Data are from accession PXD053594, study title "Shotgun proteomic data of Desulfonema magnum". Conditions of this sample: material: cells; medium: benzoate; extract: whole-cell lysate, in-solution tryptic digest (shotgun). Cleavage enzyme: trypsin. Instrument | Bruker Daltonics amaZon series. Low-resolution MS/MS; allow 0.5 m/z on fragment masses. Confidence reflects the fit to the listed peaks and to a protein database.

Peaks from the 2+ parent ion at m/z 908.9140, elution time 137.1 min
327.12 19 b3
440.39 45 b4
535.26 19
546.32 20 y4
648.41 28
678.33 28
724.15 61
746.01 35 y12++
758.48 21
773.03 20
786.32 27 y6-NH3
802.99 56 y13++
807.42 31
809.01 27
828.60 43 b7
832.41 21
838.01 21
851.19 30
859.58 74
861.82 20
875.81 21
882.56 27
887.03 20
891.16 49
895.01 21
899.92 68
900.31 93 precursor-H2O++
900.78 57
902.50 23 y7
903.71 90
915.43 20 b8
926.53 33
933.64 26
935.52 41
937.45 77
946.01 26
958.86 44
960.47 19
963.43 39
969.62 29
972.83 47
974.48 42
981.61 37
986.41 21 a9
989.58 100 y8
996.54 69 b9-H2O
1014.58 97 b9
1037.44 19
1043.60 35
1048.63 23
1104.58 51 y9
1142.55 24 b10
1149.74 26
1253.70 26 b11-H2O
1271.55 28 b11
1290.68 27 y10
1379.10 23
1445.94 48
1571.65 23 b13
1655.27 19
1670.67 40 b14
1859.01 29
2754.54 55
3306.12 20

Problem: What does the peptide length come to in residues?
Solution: Peptide length = 15 residues.

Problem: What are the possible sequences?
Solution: DPNISWDSVQENWVK
Confidence in the match: confident

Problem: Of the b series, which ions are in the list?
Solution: b3, b4, b7, b8, b9, b10, b11, b13 and b14.

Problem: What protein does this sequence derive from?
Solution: DUF4242 (dnm_073450, A0A975BTC4), residues 13 to 27.

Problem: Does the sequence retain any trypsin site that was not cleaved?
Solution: The peptide contains none.

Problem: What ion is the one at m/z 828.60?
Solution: The annotation at m/z 828.60 is b7, which stands for the first 7 residues (DPNISWD), charge 1+.